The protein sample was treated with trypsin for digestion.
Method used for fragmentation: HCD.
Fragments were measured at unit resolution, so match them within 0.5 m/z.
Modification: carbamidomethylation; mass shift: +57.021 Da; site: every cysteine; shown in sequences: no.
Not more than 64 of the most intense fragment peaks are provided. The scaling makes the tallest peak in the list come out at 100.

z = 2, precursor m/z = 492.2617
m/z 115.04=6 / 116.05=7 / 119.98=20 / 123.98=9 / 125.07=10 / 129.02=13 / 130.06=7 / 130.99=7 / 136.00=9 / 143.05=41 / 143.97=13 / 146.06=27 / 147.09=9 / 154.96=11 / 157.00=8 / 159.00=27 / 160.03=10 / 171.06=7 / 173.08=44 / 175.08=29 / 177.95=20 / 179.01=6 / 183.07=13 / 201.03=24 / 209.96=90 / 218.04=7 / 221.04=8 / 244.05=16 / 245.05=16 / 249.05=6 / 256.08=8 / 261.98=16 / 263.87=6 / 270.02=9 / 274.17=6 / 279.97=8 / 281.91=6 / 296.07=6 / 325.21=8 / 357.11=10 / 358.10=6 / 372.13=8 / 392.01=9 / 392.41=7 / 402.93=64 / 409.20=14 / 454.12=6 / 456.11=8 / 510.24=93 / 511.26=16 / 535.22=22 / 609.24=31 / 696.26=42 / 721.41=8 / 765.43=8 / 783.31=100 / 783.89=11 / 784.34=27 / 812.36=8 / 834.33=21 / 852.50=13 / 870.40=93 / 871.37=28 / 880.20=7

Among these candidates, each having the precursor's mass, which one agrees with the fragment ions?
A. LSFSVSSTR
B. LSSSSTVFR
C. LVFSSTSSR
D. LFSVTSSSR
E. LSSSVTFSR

(E)
Matched ions (b and y): 5 for A, 8 for B, 3 for C, 3 for D and 11 for E.

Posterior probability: 99%
Explained peaks:
175.08,y1
261.98,y2
409.20,y3
510.24,y4
609.24,y5
696.26,y6
783.31,y7
870.40,y8
201.03,b2
157.00,y1-H2O
244.05,y2-H2O
245.05,y2-NH3
296.07,y5-H2O^2+
183.07,b2-H2O
270.02,b3-H2O
357.11,b4-H2O
456.11,b5-H2O
173.08,a2
119.98,Imm-F
511.26,y4 isotope
871.37,y8 isotope